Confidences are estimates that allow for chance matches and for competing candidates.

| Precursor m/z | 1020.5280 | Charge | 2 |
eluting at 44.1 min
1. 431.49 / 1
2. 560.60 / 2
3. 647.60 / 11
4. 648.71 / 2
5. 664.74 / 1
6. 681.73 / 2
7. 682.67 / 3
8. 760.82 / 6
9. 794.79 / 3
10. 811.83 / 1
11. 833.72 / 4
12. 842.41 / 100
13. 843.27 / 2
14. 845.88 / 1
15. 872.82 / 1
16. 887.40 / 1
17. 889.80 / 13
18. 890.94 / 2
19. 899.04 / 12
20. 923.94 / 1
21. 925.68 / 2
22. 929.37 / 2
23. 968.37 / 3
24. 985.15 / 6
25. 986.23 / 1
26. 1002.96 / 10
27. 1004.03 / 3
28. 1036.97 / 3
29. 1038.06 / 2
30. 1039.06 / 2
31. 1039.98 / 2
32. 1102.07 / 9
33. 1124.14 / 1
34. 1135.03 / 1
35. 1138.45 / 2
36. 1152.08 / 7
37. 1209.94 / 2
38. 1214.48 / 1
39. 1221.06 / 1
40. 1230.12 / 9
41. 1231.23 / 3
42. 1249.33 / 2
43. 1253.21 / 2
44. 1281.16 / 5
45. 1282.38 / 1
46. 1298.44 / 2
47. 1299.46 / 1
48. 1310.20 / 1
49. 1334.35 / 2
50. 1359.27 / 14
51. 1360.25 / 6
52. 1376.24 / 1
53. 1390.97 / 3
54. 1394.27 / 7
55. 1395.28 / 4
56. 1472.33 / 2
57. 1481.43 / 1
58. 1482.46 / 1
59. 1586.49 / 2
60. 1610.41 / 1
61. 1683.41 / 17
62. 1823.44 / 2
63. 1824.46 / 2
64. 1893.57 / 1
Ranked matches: {"DEIPNIEQVIEISENVAK": 0.99}
Monoisotopic mass: 2039.0423 Da; Cleavages seen: 8 of 17; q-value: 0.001; Measured neutral mass: 2039.041 Da; Residues the ladder does not order: D1-I3, P4-I6, S13-K18
Fragment matches: y6+ = 647.60; y7+ = 760.82; y8+ = 889.80; y9+ = 1002.96; y10+ = 1102.07; y11+ = 1230.12; y15++ = 842.41; b6+ = 682.67; b10+ = 1152.08; b7-NH3+ = 794.79; y6+ 13C = 648.71; y8+ 13C = 890.94; y9+ 13C = 1004.03; y11+ 13C = 1231.23

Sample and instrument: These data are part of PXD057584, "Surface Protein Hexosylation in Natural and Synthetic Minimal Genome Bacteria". The study's record names Mycoplasmoides genitalium G37 and Mycoplasma mycoides subsp. capri str. GM12. Experimental condition: strain: JCVI-Syn3A; material: membrane-enriched cell fraction; genotype: synthetic minimal genome; medium: SP4 medium with 3 mg/mL maltose; time: stationary phase; extract: trypsin/Lys-C digest, C18 cleanup. Peptides were produced with trypsin as the protease. Instrument used: LTQ Orbitrap Velos Pro. Fragment m/z values are accurate only to about 0.5.